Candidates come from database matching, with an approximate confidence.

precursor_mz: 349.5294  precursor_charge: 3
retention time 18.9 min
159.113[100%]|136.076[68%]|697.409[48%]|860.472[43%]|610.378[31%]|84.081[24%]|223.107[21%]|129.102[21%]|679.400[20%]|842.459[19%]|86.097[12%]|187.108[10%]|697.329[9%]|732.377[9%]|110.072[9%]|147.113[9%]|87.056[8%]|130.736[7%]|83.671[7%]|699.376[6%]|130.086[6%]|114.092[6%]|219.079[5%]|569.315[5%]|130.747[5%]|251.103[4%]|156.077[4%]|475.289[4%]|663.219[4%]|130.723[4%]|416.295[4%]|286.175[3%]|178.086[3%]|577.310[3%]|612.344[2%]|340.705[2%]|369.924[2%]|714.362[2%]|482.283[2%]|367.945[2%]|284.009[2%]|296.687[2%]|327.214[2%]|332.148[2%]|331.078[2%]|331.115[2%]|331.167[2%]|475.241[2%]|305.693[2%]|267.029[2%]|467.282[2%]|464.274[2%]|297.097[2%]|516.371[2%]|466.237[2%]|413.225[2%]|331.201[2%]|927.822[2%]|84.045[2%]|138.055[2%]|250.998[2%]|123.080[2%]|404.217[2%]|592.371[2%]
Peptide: SVYSGIRHK
Assignment confidence: confident
Calculated monoisotopic mass: 1045.5669 Da
Mass error: -0.5 ppm
Share of listed intensity explained: 75%
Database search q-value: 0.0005
Organism: Homo sapiens
What each peak is:
y1: 147.113
y5: 610.378
y5 2+: 305.693
y6: 697.409
y7: 860.472
b2: 187.108
y1-H2O: 129.102
y1-NH3: 130.086
y6-H2O: 679.400
y7-H2O: 842.459
a2: 159.113
int YS-CO: 223.107
int YS: 251.103
int GIR: 327.214
int GIRH: 464.274
imm(K-NH3): 84.081
imm(L/I): 86.097
imm(H): 110.072
imm(Y): 136.076

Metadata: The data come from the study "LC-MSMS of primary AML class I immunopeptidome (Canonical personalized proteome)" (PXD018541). The sample originates from Homo sapiens. Experimental condition: material: leukemic blasts; clinical group: acute myeloid leukemia; extract: MHC class I peptides. Data were acquired on peptides that had not been treated with a protease. Which instrument? Q Exactive HF.